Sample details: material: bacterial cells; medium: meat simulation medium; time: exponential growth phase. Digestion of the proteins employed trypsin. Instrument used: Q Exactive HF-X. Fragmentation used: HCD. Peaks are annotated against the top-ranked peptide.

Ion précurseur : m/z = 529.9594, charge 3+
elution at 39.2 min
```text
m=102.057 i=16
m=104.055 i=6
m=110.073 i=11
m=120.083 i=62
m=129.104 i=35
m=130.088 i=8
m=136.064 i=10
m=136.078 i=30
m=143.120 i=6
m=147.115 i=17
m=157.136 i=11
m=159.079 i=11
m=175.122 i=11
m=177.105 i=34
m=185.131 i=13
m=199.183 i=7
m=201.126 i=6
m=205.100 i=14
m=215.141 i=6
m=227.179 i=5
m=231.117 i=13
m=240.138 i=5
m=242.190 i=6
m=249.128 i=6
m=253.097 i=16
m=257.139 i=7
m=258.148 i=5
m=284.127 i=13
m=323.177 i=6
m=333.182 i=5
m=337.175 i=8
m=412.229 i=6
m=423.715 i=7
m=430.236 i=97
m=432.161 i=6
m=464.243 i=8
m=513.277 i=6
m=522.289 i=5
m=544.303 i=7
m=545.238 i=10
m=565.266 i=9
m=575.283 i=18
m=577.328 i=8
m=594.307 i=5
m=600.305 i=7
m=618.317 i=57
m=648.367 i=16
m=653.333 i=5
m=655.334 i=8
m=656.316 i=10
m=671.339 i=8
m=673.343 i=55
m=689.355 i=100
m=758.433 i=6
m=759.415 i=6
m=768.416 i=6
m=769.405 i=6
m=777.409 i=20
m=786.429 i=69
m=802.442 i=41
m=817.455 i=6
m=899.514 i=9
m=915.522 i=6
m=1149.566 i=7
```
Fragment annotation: 102.057: imm. E; 104.055: imm. M; 129.104: y1-H2O; 130.088: y1-NH3; 147.115: y1; 157.136: internal IA-CO; 159.079: internal AS; 185.131: internal IA; 199.183: internal II-CO; 227.179: internal II; 242.190: b2; 257.139: y5-H2O²⁺; 258.148: y2-H2O; 284.127: internal PGE; 333.182: y3; 337.175: b6²⁺; 412.229: y4-H2O; 430.236: y4; 432.161: internal GNME; 513.277: y5-H2O; 544.303: b5; 600.305: y6-H2O; 618.317: y6; 655.334: b6-H2O; 656.316: b6-NH3; 671.339: y7-H2O; 673.343: b6; 689.355: y7; 758.433: a7; 768.416: b7-H2O; 769.405: b7-NH3; 786.429: b7; 802.442: y8; 899.514: b8; 915.522: y9
Best hit: LKGNMEIIASTPGEK 0.99
Share of listed intensity explained: 65%
Backbone bonds with an ion: 9 of 14
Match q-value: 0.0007
Source protein: Mannose-6-phosphate isomerase (manA, A0A1D2LZA3)
Position in protein: 304-318
Observed mass: 1586.856 Da